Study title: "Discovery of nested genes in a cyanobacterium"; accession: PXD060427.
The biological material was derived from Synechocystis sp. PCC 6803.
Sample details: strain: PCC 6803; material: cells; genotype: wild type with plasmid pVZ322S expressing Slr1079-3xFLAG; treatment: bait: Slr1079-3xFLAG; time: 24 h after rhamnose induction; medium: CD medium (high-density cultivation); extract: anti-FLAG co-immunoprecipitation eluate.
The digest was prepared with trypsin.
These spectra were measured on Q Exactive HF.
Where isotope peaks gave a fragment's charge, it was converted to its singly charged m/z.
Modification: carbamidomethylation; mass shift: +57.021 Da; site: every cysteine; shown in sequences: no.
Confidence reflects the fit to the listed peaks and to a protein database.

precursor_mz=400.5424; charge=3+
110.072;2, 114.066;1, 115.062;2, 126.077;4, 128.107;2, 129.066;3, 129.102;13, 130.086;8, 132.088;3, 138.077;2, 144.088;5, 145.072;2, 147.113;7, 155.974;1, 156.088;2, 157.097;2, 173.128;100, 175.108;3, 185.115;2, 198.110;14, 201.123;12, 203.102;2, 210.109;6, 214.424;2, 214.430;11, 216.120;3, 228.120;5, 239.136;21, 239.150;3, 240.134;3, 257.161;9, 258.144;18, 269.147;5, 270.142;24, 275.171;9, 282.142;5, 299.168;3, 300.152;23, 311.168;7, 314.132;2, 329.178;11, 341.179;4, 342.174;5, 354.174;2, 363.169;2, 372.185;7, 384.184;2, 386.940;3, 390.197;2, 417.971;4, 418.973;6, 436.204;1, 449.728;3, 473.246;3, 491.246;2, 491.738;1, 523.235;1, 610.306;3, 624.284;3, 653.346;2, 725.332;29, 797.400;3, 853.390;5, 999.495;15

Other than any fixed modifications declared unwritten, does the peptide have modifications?
None.

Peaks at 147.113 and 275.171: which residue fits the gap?
Taking the difference yields 128.058, in agreement with glutamine (Q), residue mass 128.059.

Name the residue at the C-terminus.
K = lysine.

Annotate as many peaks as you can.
[(110.072, "imm. H"), (129.102, "y1-H2O"), (130.086, "y1-NH3"), (147.113, "y1"), (173.128, "a2"), (175.108, "internal TT-CO"), (201.123, "b2"), (203.102, "internal TT"), (257.161, "y2-H2O"), (258.144, "y2-NH3"), (275.171, "y2"), (300.152, "y7(3+)"), (372.185, "y3-H2O"), (390.197, "y3"), (449.728, "y7(2+)"), (473.246, "internal TTNR"), (491.246, "y8-H2O(2+)"), (491.738, "y8-NH3(2+)"), (523.235, "internal NRHD"), (797.400, "y6"), (999.495, "y8")]

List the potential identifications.
SLTTNRHDQK (99%)